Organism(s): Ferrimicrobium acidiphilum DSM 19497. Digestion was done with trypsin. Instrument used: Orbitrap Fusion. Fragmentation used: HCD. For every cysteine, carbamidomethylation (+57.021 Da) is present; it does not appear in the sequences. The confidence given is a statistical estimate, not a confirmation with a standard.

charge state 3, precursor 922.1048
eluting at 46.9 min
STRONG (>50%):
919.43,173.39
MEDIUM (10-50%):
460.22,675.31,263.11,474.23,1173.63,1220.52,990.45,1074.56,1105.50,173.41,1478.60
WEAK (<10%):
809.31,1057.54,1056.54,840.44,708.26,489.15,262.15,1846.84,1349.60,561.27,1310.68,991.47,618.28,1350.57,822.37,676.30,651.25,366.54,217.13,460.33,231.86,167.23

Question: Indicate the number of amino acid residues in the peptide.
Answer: Number of residues: 27.

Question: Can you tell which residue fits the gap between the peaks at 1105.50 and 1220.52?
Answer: A difference of 115.02 is observed; it matches aspartate (D), residue mass 115.03.

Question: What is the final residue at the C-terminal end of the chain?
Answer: R, that is, arginine.

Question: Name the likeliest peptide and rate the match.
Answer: AVSGPTDVLSFVIEEDDAPFGGSPDSR, 99%

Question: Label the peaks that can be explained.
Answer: 262.15 (y(2)), 460.22 (y(9)^2), 474.23 (y(4)), 489.15 (internal-EEDD), 561.27 (y(5)), 618.28 (y(6)), 675.31 (y(7)), 822.37 (y(8)), 840.44 (b(9)), 919.43 (y(9)), 990.45 (y(10)), 1056.54 (b(11)-H2O), 1057.54 (b(11)-H2O iso1), 1074.56 (b(11)), 1105.50 (y(11)), 1173.63 (b(12)), 1220.52 (y(12)), 1478.60 (y(14))